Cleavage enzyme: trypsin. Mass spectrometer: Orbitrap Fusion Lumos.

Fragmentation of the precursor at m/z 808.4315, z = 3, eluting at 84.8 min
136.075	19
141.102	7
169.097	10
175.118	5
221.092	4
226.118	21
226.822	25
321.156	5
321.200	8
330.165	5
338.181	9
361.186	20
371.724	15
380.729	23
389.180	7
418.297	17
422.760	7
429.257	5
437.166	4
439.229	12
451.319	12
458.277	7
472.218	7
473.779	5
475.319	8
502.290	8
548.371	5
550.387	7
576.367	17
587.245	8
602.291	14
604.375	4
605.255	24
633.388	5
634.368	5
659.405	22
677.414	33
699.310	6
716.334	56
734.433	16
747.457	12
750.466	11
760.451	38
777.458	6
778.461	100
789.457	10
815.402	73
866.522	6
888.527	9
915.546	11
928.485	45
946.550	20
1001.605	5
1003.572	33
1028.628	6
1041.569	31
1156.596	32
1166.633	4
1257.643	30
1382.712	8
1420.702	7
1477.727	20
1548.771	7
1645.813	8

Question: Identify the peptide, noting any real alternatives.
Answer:
1) (tmtpro)-LGTTTPAGYTDLLVNYTYR (very high, 99%)

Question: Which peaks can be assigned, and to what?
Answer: b5 (778.461), y6 (815.402), y5 (716.334), y7 (928.485), b5-H2O (760.451), b8 (1003.572), b4 (677.414), y9 (1156.596), y8 (1041.569), y10 (1257.643), PAGYTD internal (605.255), b4-H2O (659.405), PAG internal (226.118), b7 (946.550), y12 (1477.727), immonium Y (136.075), b1 (418.297), b3 (576.367), y4 (602.291), y3 (439.229), a5 (750.466), PA internal (169.097), y2 (338.181), b2 (475.319), b11 (1382.712), y14 (1645.813), PAGY internal (389.180), y11 (1420.702), y13 (1548.771), PA-CO internal (141.102), y5-NH3 (699.310), y1 (175.118), y2-NH3 (321.156), TDL internal (330.165), a3 (548.371), GY internal (221.092), b9 (1166.633), GYTD internal (437.166)

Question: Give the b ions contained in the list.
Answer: b1, b2, b3, b4, b5, b7, b8, b9 and b11.

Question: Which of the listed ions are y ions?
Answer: y1, y2, y3, y4, y5, y6, y7, y8, y9, y10, y11, y12, y13 and y14.